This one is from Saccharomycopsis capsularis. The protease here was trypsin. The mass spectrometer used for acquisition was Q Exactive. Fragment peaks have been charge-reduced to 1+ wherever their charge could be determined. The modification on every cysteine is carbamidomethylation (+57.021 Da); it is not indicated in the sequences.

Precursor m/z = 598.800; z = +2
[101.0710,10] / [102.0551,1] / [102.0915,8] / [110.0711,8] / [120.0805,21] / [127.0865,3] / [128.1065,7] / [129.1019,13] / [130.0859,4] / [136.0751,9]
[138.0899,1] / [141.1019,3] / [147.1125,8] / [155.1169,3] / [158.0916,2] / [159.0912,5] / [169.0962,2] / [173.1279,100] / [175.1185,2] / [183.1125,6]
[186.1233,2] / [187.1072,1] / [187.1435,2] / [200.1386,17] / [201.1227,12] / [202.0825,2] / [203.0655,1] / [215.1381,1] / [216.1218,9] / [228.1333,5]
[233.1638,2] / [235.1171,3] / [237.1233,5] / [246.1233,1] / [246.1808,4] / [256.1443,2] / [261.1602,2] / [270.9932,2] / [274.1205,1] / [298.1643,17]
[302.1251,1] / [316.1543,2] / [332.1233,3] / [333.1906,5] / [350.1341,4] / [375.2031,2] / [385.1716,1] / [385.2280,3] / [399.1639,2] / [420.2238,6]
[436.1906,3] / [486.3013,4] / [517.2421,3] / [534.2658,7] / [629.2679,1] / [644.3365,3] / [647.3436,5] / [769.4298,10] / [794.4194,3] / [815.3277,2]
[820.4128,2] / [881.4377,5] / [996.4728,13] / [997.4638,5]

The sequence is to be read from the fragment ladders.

The 2+ precursor ion, m/z 598.800, has neutral mass 1195.585 Da.

y series, C-terminal end first, starting from the mass of water plus a proton (19.018):
y1 147.1125: +128.0947 = K
y2 333.1906: +186.0781 = W
y3 420.2238: +87.0332 = S
y4 534.2658: +114.0420 = N
y5 647.3436: +113.0778 = L/I
y6 794.4194: +147.0758 = F
y7 881.4377: +87.0183 = S
y8 996.4728: +115.0351 = D
Last y ion to whole peptide (MH+): 200.12 = a gap that fits L/I + S, or T + V (order open)

b ladder, read from the N-terminal end, beginning with a proton (1.007):
b2 201.1227: +200.1154 = a gap that fits L/I + S, or T + V (order open)
b3 316.1543: +115.0316 = D

From these steps alone: [200.1154]DSFLNSWK. L = Leu or Ile.

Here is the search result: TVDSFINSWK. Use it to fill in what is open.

200.1154 Da is TV, whose residues add up to 200.116.
Calculated mass 1195.587 Da; observed 1195.585 Da.

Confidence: secure, 99%
What each peak is:
147.1125,y1
333.1906,y2
420.2238,y3
534.2658,y4
647.3436,y5
794.4194,y6
881.4377,y7
996.4728,y8
201.1227,b2
316.1543,b3
129.1019,y1-H2O
130.0859,y1-NH3
517.2421,y4-NH3
183.1125,b2-H2O
385.1716,b4-H2O
173.1279,a2
200.1386,int. IN-CO
202.0825,int. NS
203.0655,int. DS
228.1333,int. IN
233.1638,int. FI-CO
246.1233,int. SW-CO
261.1602,int. FI
274.1205,int. SW
332.1233,int. DSF-H2O
350.1341,int. DSF
375.2031,int. FIN
120.0805,imm F
159.0912,imm W